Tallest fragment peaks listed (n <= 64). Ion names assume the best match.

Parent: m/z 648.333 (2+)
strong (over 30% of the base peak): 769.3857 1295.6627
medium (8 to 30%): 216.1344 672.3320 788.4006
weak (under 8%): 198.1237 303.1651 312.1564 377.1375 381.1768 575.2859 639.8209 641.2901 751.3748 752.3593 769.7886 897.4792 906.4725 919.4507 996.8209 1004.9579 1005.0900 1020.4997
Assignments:
m/z 575.2859: y5
m/z 672.3320: y6
m/z 769.3857: y7
m/z 897.4792: y8
m/z 312.1564: b3
m/z 906.4725: b9
m/z 751.3748: y7-H2O
m/z 752.3593: y7-NH3
m/z 381.1768: b4-H2O
m/z 639.8209: prec-NH3++
m/z 1295.6627: prec
m/z 198.1237: internal SK-H2O
m/z 216.1344: internal SK
m/z 303.1651: internal SSK
Sequence: (-17.03)-QLSSKPPANNEK (prob. 0.99)
Elemental formula: C55H90N16O20; Calculated monoisotopic mass: 1294.6517 Da; Cleavages seen: 6 of 11; Order taken from the database: Q1-S3, A8-N9, N10-K12

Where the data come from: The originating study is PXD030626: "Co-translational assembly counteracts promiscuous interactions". The biological material was derived from Saccharomyces cerevisiae. Sample details: material: affinity pull-down eluate. For digestion, trypsin was used. These spectra were measured on Orbitrap Fusion Lumos. Processing: isotope clusters collapsed and converted to charge 1; other peaks left as measured.